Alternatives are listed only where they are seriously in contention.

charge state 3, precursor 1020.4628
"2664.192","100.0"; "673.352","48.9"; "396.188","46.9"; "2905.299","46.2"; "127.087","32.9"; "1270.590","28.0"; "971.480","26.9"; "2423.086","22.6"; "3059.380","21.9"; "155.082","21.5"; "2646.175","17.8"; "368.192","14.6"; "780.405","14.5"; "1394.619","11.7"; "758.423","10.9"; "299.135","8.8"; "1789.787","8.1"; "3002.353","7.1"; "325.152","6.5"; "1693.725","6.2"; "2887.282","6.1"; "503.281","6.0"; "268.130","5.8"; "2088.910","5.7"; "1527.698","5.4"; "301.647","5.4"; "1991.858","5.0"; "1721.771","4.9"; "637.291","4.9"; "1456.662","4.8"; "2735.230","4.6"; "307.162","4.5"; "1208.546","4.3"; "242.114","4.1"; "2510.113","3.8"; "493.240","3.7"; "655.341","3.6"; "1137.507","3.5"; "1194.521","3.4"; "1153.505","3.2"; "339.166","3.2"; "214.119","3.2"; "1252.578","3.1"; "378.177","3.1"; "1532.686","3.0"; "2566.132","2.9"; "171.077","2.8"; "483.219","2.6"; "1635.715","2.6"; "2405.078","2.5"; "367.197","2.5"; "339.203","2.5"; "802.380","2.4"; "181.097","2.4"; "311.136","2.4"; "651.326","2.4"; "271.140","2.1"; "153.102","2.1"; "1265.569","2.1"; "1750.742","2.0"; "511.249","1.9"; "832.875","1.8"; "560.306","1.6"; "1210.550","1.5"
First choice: GPP(ox)GAPGSP(ox)GAQGFQGHAGEP(ox)GEP(ox)GQP(ox)GP(ox)VGSK
Estimated probability: 75%
Other possibilities: other 25%
Neutral mass: 3058.367 Da
Interpreted peaks: 503.281 y5+, 560.306 y6+ +G, 673.352 y7+ +P(ox), 971.480 y10+ +P(ox)GQ, 1270.590 y13+ +P(ox)GE, 1456.662 y15+ +GE, 1527.698 y16+ +A, 832.875 y17++ +H, 1721.771 y18+ +G, 2423.086 y25+, 2510.113 y26+ +S, 2664.192 y28+ +PG, 2735.230 y29+ +A, 2905.299 y31+ +P(ox)G, 3002.353 y32+ +P, 155.082 b2+ +GP, 268.130 b3+ +P(ox), 325.152 b4+ +G, 396.188 b5+ +A, 493.240 b6+ +P, 637.291 b8+ +GS, 1210.550 b14+, 1532.686 b17+ +QGH, 1789.787 b20+ +AGE, 2088.910 b23+ +P(ox)GE, 655.341 y7-H2O+, 1252.578 y13-H2O+, 2405.078 y25-H2O+, 2646.175 y28-H2O+, 2887.282 y31-H2O+, 378.177 b5-H2O+, 127.087 a2+, 368.192 a5+, 3059.380 p+, 171.077 P(ox)G internal, 214.119 QP(ox)-CO internal, 242.114 QP(ox) internal, 299.135 P(ox)GQ internal, 339.166 PP(ox)GA internal, 483.219 P(ox)GAPGS internal

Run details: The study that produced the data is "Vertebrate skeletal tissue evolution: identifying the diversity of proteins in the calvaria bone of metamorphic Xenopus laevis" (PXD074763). The sample originates from Xenopus laevis. Recorded for this sample: material: calvaria bone (frontoparietal); time: stage NF60 (metamorphic tadpole). Digestion of the proteins employed trypsin. Instrument of acquisition: Q Exactive HF-X. These are deconvoluted peaks, so an ion of higher charge, the precursor included, can appear at its 1+ m/z.